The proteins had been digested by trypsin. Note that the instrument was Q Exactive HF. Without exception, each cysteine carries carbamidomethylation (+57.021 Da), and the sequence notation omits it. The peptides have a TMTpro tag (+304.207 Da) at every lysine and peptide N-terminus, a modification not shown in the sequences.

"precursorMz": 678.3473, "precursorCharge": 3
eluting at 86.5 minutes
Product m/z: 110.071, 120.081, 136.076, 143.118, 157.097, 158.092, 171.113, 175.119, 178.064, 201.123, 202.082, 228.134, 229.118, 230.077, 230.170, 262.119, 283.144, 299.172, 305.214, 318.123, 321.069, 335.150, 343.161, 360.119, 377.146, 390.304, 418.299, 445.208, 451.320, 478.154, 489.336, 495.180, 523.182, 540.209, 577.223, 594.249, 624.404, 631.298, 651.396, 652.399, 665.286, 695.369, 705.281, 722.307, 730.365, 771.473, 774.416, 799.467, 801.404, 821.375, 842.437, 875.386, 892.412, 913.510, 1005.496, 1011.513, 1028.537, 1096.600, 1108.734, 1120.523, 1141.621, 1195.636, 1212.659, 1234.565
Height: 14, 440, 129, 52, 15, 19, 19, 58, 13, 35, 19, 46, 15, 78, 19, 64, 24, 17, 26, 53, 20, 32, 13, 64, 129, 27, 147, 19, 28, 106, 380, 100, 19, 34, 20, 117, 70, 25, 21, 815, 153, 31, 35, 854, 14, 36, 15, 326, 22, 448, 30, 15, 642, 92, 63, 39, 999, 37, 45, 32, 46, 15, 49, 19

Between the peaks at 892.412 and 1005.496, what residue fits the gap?
Here the gap is 113.084, a match for leucine or isoleucine (L/I) with its residue mass of 113.084.

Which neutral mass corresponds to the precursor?
2032.020 Da, found by subtracting 1.00728 from the m/z and multiplying the difference by 3.

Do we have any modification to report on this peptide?
The answer is no.

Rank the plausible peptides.
LAYFNDIAVGAVCCR
Estimated confidence: confident, 99%

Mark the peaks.
120.08 (imm. F); 136.08 (imm. Y); 143.12 (int(AV-CO)); 157.10 (int(VG)); 158.09 (y(1)-NH3); 171.11 (int(AV)); 175.12 (y(1)); 201.12 (int(DI-CO)); 202.08 (int(ND-CO)); 228.13 (int(AVG)); 229.12 (int(DI)); 230.08 (int(ND)); 262.12 (int(FN)); 299.17 (int(AVGA)); 305.21 (whole tag); 318.12 (y(2)-NH3); 321.07 (int(CC)); 335.15 (y(2)); 343.16 (int(NDI)); 377.15 (int(FND)); 390.30 (a(1)); 418.30 (b(1)); 478.15 (y(3)-NH3); 489.34 (b(2)); 495.18 (y(3)); 540.21 (int(YFND)); 577.22 (y(4)-NH3); 594.25 (y(4)); 624.40 (a(3)); 652.40 (b(3)); 665.29 (y(5)); 705.28 (y(6)-NH3); 722.31 (y(6)); 771.47 (a(4)); 799.47 (b(4)); 821.38 (y(7)); 875.39 (y(8)-NH3); 892.41 (y(8)); 913.51 (b(5)); 1005.50 (y(9)); 1011.51 (b(6)-NH3); 1028.54 (b(6)); 1120.52 (y(10)); 1141.62 (b(7)); 1195.64 (b(8)-NH3); 1212.66 (b(8)); 1234.57 (y(11))

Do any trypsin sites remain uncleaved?
Zero.

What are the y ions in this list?
y1, y2, y3, y4, y5, y6, y7, y8, y9, y10 and y11.

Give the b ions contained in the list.
b1, b2, b3, b4, b5, b6, b7 and b8.